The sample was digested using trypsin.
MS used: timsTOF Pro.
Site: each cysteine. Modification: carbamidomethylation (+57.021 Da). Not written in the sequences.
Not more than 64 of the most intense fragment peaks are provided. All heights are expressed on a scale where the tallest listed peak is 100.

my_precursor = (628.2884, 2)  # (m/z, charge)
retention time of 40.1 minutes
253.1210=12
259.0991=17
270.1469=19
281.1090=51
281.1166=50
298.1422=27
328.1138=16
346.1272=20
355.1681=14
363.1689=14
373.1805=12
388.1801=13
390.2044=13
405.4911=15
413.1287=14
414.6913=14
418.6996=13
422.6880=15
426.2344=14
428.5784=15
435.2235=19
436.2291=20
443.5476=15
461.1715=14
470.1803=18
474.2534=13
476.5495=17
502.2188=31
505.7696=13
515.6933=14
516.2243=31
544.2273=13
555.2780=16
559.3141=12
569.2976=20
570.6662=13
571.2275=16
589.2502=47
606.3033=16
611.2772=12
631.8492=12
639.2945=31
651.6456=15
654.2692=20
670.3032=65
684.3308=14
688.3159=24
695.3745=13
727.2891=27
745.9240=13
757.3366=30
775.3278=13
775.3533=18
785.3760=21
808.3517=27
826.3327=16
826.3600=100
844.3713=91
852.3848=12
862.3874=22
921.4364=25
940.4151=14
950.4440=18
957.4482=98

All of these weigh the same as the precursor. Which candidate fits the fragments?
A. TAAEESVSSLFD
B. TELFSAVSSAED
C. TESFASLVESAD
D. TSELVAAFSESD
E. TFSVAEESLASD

Answer A: TAAEESVSSLFD.

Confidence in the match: 99%
Explained peaks:
281.1166: y2
502.2188: b5
589.2502: b6
688.3159: b7
775.3533: b8
862.3874: b9
355.1681: b4-H2O
670.3032: b7-H2O
757.3366: b8-H2O
844.3713: b9-H2O
328.1138: int EES-H2O
346.1272: int EES